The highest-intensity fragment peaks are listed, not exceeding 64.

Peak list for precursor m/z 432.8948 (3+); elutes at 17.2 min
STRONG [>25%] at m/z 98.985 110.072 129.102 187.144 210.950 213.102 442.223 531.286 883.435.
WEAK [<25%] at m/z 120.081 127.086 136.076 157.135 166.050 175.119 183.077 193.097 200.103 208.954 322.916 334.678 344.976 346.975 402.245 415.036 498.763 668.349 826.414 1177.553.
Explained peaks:
  175.12 y1 +R
  402.25 y3 +VQ
  531.29 y4 +E
  668.35 y5 +H
  334.68 y5^2
  826.41 y7 +SA
  883.44 y8 +G
  442.22 y8^2
  498.76 y9^2 +L
  200.10 b2 +AQ
  183.08 b2-NH3
  110.07 immonium H
Candidate: AQTLGSAHEVQR
Reliability: secure, 99%
Alternative assignments: nothing close
Modified residues: none
Calculated monoisotopic mass: 1295.6582 Da
Intensity explained: 44%
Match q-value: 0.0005
Neutral mass: 1295.663 Da
Stretches of unproven order: A1-Q2, S6-A7, V10-Q11

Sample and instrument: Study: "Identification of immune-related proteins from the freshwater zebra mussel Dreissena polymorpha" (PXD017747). The origin of the sample is Dreissena polymorpha. The proteins underwent trypsin digestion. Data acquired on Q Exactive HF.